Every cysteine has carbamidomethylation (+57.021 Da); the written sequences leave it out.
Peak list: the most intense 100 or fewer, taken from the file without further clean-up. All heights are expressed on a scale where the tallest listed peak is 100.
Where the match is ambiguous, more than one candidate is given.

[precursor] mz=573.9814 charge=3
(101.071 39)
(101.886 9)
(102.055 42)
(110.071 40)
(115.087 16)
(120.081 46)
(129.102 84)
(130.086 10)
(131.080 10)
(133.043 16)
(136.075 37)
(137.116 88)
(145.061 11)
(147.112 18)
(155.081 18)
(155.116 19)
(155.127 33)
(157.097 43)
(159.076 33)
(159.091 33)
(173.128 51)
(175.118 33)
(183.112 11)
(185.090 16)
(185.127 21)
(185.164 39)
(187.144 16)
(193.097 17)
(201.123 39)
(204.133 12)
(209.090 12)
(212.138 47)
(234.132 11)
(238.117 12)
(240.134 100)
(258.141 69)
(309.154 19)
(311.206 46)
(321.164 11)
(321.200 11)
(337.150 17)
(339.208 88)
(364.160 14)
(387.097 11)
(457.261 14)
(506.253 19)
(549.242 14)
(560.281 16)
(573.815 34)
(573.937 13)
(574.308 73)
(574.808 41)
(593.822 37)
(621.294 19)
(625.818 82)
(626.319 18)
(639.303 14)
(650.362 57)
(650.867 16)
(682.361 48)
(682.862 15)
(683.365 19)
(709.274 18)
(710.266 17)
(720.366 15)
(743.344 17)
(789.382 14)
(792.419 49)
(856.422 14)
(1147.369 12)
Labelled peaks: 101.071 = Imm-Q | 102.055 = Imm-E | 129.102 = a2+ | 137.116 = y1-H2O+ | 155.127 = y1+ | 157.097 = b2+ | 240.134 = b3-H2O+ | 258.141 = b3+ | 321.200 = y3-H2O+ | 339.208 = y3+ | 593.822 = y11-CH4SO++ | 625.818 = y11++ | 626.319 = y11++ isotope | 650.362 = y12-CH4SO++ | 650.867 = y12-CH4SO++ isotope | 682.361 = y12++ | 682.862 = y12++ isotope | 683.365 = y12++ 2nd isotope | 743.344 = y6+ | 856.422 = y7+
Rank 1: VGTVIGSNK(+8)LEQM(ox)PSK(+8)
Conf.: 0.99
Modified residues: a heavy SILAC label on K9, oxidation on M13 and a heavy SILAC label on K16 | Calculated monoisotopic mass: 1718.9208 Da | Error: +0.9 ppm | Matched intensity: 44% | Cleavages seen: 8 of 15 | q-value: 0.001 | Taxon: Homo sapiens | Observed mass: 1718.922 Da

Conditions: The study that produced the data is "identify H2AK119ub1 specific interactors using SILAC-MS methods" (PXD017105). In terms of species, the sample is from Homo sapiens. Sample conditions: strain: HEK293T; material: nuclear extract pull-down; extract: mononucleosome pull-down, in-gel digest; bait: H2AK119ub1 mononucleosome and unmodified H2A mononucleosome mixed. Cleavage enzyme: trypsin. Fragmentation: HCD; instrument: Q Exactive.